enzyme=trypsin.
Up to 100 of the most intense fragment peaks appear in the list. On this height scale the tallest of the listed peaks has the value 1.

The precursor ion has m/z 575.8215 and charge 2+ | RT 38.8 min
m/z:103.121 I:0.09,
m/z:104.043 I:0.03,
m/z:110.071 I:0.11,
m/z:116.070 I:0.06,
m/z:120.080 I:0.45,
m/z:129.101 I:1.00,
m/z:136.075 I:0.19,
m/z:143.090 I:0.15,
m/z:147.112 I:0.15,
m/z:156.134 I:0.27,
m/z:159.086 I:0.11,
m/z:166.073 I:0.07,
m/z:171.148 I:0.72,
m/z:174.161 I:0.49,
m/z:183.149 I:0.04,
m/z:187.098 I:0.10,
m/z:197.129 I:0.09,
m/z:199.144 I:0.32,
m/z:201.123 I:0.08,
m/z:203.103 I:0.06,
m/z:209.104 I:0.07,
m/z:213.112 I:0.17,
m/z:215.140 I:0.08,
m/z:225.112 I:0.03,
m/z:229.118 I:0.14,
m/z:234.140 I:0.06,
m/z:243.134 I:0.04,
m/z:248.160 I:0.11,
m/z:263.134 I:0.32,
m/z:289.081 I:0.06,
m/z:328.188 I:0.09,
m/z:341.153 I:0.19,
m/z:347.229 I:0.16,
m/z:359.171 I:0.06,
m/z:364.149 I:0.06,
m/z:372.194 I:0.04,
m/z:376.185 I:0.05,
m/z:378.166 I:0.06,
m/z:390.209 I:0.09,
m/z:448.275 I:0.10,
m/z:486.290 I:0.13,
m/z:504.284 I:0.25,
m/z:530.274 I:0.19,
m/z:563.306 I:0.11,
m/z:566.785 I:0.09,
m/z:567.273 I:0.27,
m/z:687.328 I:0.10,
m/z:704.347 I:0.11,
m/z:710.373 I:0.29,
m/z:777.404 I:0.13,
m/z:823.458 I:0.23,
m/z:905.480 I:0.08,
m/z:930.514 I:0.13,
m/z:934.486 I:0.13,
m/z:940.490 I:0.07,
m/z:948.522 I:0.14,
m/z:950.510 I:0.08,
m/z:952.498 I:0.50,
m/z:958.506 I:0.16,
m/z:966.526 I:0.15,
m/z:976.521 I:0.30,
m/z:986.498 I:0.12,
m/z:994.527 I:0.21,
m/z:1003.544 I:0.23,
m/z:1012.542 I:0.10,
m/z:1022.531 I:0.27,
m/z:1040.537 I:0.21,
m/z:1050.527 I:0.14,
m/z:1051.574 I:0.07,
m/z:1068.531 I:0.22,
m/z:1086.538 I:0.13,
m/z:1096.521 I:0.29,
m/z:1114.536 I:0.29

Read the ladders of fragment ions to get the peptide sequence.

Precursor: m/z 575.8215; charge: 2+; neutral mass: 1149.628 Da.

y ladder (C-terminus first), start = water + proton (19.018):
y1 147.112: +128.094 = K
y2 248.160: +101.048 = T
y3 347.229: +99.069 = V
y4 448.275: +101.046 = T
y5 563.306: +115.031 = D
y6 710.373: +147.067 = F
y7 823.458: +113.085 = L/I
y8 952.498: +129.040 = E
y9 1051.574: +99.076 = V
From the final y ion to the full peptide (MH+): 99.06 = V

Series: b; read from: N-terminus; start: a proton (1.007):
b2 199.144: +198.137 = maybe V + V
b3 328.188: +129.044 = E

It matches VVEIFDTVTK, which is 1149.628 Da by calculation. Caveat: nothing in these steps tells L from I.

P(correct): 0.99
Ions assigned:
120.08	F immonium
129.10	y1-H2O
147.11	y1
171.15	a2
199.14	b2
248.16	y2
328.19	b3
347.23	y3
364.15	internal FDT
376.19	internal IFD
448.28	y4
563.31	y5
710.37	y6
823.46	y7
934.49	y8-H2O
952.50	y8
1051.57	y9